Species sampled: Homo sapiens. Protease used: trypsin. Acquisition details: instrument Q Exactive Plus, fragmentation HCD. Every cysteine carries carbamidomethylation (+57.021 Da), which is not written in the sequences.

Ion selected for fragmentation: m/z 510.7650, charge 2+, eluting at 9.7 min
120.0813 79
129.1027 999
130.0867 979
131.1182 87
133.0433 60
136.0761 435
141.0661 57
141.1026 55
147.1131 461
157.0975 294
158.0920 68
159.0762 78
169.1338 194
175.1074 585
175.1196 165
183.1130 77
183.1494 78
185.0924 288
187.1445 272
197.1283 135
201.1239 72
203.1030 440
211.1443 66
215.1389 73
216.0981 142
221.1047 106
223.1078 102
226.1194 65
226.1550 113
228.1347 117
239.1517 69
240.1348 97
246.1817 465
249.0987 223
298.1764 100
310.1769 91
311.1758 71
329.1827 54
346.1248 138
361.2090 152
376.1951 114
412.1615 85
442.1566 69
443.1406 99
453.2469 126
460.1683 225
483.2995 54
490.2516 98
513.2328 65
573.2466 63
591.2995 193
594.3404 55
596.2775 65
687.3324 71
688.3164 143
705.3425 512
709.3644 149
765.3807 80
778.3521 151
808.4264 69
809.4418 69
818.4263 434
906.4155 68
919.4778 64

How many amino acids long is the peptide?
Residues: 9.

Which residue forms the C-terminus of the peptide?
Lysine [K].

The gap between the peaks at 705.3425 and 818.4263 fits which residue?
A gap of 113.0838 fits leucine or isoleucine (L/I), residue mass 113.0841.

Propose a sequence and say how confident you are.
TTINTEDVK, 0.99

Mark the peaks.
{"y1-H2O": 129.1027, "y1-NH3": 130.0867, "y1": 147.1131, "a2": 175.1074, "b2-H2O": 185.0924, "internal TI-CO": 187.1445, "internal TI-H2O": 197.1283, "b2": 203.1030, "internal TI": 215.1389, "internal NT": 216.0981, "internal IN": 228.1347, "y2": 246.1817, "b3-H2O": 298.1764, "internal TIN": 329.1827, "internal TED": 346.1248, "y3": 361.2090, "internal NTED": 460.1683, "y4": 490.2516, "y5": 591.2995, "y6-H2O": 687.3324, "y6-NH3": 688.3164, "y6": 705.3425, "y7": 818.4263, "y8": 919.4778}